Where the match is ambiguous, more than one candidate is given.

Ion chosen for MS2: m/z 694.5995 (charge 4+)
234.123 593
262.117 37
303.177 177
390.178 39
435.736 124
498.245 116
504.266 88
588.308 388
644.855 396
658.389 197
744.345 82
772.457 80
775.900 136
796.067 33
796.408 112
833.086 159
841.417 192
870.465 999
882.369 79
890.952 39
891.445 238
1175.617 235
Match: NFQFAHHLVMFDLPAHPDLLEQR 0.99
Mods: none
Molecular formula: C128H187N35O33S
Bonds covered: 11 of 22
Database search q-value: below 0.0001
Protein: RNA polymerase-associated protein RapA (rapA, Q88NR0)
Stretches of unproven order: N1-F2, F4-L8, F11-D12, P14-A15, P17-D18, L19-E21, Q22-R23
Peak assignments: 303.177: y2 | 658.389: y5 | 870.465: y7 | 435.736: y7²⁺ | 504.266: y8²⁺ | 1175.617: y10 | 588.308: y10²⁺ | 644.855: y11²⁺ | 775.900: y13²⁺ | 841.417: y14²⁺ | 890.952: y15²⁺ | 796.067: y20³⁺ | 262.117: b2 | 390.178: b3 | 498.245: b8²⁺ | 744.345: b12²⁺ | 234.123: a2

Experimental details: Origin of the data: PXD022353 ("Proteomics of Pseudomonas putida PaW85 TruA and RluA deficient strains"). Sample: Pseudomonas putida KT2440. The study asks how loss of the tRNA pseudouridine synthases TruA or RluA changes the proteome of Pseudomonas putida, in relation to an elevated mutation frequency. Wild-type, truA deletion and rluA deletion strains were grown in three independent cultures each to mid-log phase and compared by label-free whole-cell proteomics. The peptides result from digestion with trypsin. Source instrument: LTQ Orbitrap XL.